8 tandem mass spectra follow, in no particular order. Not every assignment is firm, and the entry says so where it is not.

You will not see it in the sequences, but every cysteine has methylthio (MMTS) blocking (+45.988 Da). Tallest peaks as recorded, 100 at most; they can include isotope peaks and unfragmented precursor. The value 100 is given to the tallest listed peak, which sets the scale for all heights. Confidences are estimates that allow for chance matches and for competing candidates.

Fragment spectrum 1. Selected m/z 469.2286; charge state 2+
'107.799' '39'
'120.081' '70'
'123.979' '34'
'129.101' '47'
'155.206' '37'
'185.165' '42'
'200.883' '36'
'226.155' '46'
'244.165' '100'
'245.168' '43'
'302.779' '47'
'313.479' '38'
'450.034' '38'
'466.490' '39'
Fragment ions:
y1-H2O: 129.101
y2-H2O: 226.155
y2: 244.165
What it could be:
  KCSESIPK	0.60
  other	0.40

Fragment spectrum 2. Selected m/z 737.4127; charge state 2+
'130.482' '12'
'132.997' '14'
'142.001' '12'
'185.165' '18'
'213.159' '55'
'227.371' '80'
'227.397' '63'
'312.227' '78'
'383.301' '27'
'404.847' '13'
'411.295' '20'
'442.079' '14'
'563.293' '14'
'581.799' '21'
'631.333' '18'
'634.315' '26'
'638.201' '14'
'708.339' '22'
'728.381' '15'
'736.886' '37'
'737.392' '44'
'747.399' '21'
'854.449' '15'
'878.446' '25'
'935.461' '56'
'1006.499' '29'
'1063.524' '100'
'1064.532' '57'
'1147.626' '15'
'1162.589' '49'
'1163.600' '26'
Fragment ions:
a2: 185.165
b2: 213.159
b3: 312.227
a4: 383.301
b4: 411.295
y12++: 581.799
y13++: 631.333
y6: 708.339
y8: 878.446
y9: 935.461
y10: 1006.499
y11: 1063.524
y11 iso1: 1064.532
y12: 1162.589
y12 iso1: 1163.600
What it could be:
  VLVVGAGGIGCELLK	0.99
Elemental formula: C65H116N16O18S2 | Backbone bonds with an ion: 7 of 14 | Stretches of unproven order: V1-L2, G8-I9, G10-K15

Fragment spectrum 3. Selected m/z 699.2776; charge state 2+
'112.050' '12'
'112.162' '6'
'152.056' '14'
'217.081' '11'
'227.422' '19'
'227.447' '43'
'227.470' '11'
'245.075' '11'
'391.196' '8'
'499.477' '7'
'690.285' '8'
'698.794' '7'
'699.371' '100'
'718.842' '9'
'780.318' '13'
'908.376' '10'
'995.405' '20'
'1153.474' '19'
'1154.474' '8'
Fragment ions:
a2: 217.081
b2: 245.075
y3: 391.196
y6: 780.318
y7: 908.376
y8: 995.405
y10: 1153.474
y10 iso1: 1154.474
What it could be:
  DEGTSQEEMESR	0.90
Elemental formula: C52H84N16O27S | Backbone bonds with an ion: 5 of 11 | Stretches of unproven order: D1-E2, G3-T4, E7-M9, E10-R12

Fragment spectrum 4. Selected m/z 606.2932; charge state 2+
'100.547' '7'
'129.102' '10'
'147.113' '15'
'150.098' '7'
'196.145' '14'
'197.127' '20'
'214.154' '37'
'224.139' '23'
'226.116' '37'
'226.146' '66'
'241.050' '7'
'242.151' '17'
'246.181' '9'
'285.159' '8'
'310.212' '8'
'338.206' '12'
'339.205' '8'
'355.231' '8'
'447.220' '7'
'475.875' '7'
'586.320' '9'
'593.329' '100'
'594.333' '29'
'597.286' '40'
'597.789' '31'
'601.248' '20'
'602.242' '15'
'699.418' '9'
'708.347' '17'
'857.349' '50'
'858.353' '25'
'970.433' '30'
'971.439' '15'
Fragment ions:
y1-H2O: 129.102
y1: 147.113
a2: 214.154
b2-H2O: 224.139
b2: 242.151
y2: 246.181
b3-NH3: 338.206
b3: 355.231
PSYV internal: 447.220
y5: 593.329
y5 iso1: 594.333
p-H2O++: 597.286
p-H2O++ iso1: 597.789
b5-H2O: 601.248
b5-NH3: 602.242
y6: 708.347
y7: 857.349
y7 iso1: 858.353
y8: 970.433
y8 iso1: 971.439
What it could be:
  QLICDPSYVK	0.99
Elemental formula: C53H86N12O16S2 | Backbone bonds with an ion: 6 of 9 | Stretches of unproven order: Q1-L2, P6-Y8

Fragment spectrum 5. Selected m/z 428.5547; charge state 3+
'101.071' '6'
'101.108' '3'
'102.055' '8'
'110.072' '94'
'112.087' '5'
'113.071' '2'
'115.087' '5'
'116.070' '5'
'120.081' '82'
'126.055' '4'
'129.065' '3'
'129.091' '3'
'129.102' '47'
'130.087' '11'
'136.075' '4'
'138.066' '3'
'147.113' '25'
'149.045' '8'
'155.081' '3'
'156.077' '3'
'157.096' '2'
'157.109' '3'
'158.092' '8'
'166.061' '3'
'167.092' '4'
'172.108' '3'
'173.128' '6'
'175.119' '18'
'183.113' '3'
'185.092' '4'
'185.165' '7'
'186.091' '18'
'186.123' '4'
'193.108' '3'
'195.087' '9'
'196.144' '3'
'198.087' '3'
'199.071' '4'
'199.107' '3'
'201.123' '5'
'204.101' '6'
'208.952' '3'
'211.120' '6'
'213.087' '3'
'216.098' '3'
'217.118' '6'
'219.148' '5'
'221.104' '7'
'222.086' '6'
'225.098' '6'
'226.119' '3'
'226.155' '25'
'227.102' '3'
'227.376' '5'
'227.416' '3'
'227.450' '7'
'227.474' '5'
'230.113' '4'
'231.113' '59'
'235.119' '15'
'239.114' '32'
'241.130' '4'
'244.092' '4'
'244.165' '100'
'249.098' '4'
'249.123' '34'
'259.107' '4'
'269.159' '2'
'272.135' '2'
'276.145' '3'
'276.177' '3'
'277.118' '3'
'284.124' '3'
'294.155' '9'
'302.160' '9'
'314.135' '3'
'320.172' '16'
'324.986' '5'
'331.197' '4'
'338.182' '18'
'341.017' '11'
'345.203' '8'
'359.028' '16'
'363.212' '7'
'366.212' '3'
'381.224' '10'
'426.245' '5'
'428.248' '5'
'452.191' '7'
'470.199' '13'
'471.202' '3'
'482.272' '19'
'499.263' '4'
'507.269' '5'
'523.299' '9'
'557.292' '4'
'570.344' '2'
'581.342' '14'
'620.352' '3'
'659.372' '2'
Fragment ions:
immonium H: 110.072
immonium R-NH3: 112.087
y1-H2O: 157.109
y1-NH3: 158.092
y1: 175.119
b2: 225.098
y4: 426.245
b5-H2O: 452.191
b5: 470.199
b5 iso1: 471.202
y5: 523.299
y6: 620.352
What it could be:
  HSSSAPPPPPPGR	0.99
Elemental formula: C56H86N18O17 | Backbone bonds with an ion: 6 of 12 | Stretches of unproven order: H1-S2, S3-A5, P10-G12

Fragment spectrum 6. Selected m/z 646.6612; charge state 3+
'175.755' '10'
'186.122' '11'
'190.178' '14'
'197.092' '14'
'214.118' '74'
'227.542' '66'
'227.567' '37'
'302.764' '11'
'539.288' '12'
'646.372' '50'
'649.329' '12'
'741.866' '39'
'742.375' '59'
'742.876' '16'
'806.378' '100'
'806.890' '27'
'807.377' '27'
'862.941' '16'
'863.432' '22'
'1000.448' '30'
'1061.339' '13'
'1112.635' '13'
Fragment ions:
a2: 186.122
b2-NH3: 197.092
b2: 214.118
y13++: 649.329
y16++: 741.866
y8: 806.378
y8 iso1: 807.377
y18++: 862.941
y10: 1000.448
What it could be:
  VNIEGGAIALGHPLGASGCR	0.90
Elemental formula: C81H136N26O25S2 | Backbone bonds with an ion: 5 of 19 | Stretches of unproven order: V1-N2, I3-E4, G5-A7, I8-L10, G11-H12, P13-R20

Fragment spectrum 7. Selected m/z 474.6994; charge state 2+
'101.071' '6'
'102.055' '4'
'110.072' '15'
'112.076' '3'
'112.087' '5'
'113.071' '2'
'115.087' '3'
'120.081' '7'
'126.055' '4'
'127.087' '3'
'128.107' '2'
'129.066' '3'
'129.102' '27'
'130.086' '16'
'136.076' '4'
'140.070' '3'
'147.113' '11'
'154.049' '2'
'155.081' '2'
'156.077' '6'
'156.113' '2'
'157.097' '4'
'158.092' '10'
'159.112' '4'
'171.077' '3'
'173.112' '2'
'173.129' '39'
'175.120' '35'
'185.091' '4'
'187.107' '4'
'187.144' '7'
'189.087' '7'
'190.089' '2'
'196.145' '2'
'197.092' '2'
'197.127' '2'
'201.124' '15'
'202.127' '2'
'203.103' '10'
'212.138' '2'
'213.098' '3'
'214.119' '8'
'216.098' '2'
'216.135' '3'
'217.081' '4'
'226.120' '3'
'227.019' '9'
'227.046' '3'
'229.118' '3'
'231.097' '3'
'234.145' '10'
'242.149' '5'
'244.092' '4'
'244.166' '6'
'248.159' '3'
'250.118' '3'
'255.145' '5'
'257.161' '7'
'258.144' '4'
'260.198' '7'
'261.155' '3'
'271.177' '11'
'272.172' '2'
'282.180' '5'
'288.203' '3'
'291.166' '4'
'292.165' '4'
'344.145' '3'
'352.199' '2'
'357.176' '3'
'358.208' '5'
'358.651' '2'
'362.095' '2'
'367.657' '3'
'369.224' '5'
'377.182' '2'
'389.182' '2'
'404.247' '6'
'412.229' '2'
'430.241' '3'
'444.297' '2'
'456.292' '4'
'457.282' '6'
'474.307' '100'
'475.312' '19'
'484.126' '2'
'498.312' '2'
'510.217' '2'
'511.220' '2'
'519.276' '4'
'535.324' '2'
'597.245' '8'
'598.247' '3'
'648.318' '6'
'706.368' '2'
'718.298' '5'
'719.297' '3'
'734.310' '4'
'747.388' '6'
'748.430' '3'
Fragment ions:
immonium E: 102.055
immonium R-NH3: 112.087
y1-NH3: 158.092
y1: 175.120
a2: 203.103
b2: 231.097
y2-NH3: 255.145
y2: 272.172
y3-NH3: 352.199
y3: 369.224
y6: 718.298
y6 iso1: 719.297
What it could be:
  TECAEPPR	0.80
  other	0.20

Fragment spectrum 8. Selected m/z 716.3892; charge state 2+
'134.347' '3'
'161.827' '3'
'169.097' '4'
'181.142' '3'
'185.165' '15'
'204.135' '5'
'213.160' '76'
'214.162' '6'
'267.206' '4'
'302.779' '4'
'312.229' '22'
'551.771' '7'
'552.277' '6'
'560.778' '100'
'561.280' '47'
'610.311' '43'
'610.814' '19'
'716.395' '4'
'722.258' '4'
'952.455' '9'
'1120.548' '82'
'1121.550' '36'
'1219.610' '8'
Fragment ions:
PA internal: 169.097
a2: 185.165
y2: 204.135
b2: 213.160
b2 iso1: 214.162
b3: 312.229
y11-H2O++: 551.771
y11-H2O++ iso1: 552.277
y11++: 560.778
y11++ iso1: 561.280
y12++: 610.311
y12++ iso1: 610.814
y9: 952.455
y11: 1120.548
y11 iso1: 1121.550
y12: 1219.610
What it could be:
  LVVPATQCGSLIGK	0.90
Elemental formula: C62H110N16O18S2 | Backbone bonds with an ion: 4 of 13 | Stretches of unproven order: L1-V2, P4-A5, T6-I12, G13-K14

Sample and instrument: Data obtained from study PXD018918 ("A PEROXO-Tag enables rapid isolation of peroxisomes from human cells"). The biological material was derived from Homo sapiens. Peptides were generated by digestion with trypsin. The mass spectrometer was Q Exactive HF-X.